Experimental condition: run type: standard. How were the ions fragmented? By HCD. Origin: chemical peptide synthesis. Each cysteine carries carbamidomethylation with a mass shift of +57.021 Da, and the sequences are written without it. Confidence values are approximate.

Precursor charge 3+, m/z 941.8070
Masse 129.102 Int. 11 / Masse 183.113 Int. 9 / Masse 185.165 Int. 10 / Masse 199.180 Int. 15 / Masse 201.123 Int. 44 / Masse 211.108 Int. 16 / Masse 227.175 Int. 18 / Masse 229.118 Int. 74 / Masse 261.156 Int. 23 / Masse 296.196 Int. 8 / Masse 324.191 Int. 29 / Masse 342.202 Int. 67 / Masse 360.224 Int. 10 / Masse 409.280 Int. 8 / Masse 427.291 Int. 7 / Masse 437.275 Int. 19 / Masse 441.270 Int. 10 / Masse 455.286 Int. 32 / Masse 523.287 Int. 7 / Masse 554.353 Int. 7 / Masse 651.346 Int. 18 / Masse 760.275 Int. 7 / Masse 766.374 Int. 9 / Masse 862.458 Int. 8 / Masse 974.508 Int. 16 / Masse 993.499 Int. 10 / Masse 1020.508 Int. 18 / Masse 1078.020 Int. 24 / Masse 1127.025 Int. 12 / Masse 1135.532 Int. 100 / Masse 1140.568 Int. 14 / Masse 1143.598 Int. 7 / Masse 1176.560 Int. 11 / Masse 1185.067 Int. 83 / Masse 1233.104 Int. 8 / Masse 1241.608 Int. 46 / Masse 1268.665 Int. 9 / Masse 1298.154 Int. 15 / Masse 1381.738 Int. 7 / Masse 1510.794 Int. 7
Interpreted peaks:
261.156  y2 +NK
360.224  y3 +V
523.287  y4 +Y
651.346  y5 +Q
766.374  y6 +D
993.499  y8 +NL
1140.568  y9 +F
1268.665  y10 +K
1381.738  y11 +L
1510.794  y12 +E
862.458  y14 2+ +NV
1020.508  y17 2+ +NSD
1078.020  y18 2+ +D
1135.532  y19 2+ +D
1185.067  y20 2+ +V
1241.608  y21 2+ +L
1298.154  y22 2+ +I
229.118  b2 +EV
342.202  b3 +I
455.286  b4 +L
554.353  b5 +V
129.102  y1-H2O
1127.025  y19-NH3 2+
1176.560  y20-NH3 2+
1233.104  y21-NH3 2+
211.108  b2-H2O
324.191  b3-H2O
437.275  b4-H2O
201.123  a2
427.291  a4
199.180  internal IL-CO
227.175  internal IL
441.270  internal ILVD
Ranked matches:
* EVILVDDNSDNVELKFNLDQYVNK: 0.99
Molecular formula: C124H195N31O44; Calculated mass: 2822.3974 Da; Precursor mass error: +0.6 ppm; Intensity explained: 93%; Cleavages seen: 17 of 23; Precursor neutral mass: 2822.399 Da; Order not fixed by the main ion series: E1-V2, N8-D10, N11-V12, N17-L18, N23-K24